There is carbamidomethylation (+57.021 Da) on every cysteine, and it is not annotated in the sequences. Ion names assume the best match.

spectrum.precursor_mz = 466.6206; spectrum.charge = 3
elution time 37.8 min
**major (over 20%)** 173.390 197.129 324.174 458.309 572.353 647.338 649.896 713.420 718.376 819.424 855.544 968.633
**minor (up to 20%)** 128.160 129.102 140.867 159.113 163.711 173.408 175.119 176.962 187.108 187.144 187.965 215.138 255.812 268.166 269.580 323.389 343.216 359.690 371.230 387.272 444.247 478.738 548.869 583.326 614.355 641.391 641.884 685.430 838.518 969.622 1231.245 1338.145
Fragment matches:
- y1, 175.119
- y3, 387.272
- y4, 458.309
- y5, 572.353
- y6, 685.430
- y6++, 343.216
- y8, 855.544
- y9, 968.633
- y10++, 548.869
- y12++, 649.896
- b2, 187.108
- b7, 713.420
- y8-NH3, 838.518
- y12-NH3++, 641.391
- a2, 159.113
- internal-SDKL, 444.247
Top hit: VSDKLGLLNALVR
Posterior probability: 99%
Other possibilities: nothing close
PTMs: none; Monoisotopic mass: 1396.8402 Da; Intensity explained: 37%; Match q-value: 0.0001; Source protein: Phosphoglycerate kinase (pgk, A0A0D8FUS2); Organism: Ferrimicrobium acidiphilum; Neutral mass: 1396.840 Da; Stretches of unproven order: G6-L7, L11-V12

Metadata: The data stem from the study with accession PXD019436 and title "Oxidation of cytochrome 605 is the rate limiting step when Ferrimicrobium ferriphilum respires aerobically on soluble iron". Species of origin: Ferrimicrobium acidiphilum DSM 19497. Peptides were generated by digestion with trypsin. MS/MS on Orbitrap Fusion, fragmentation by HCD.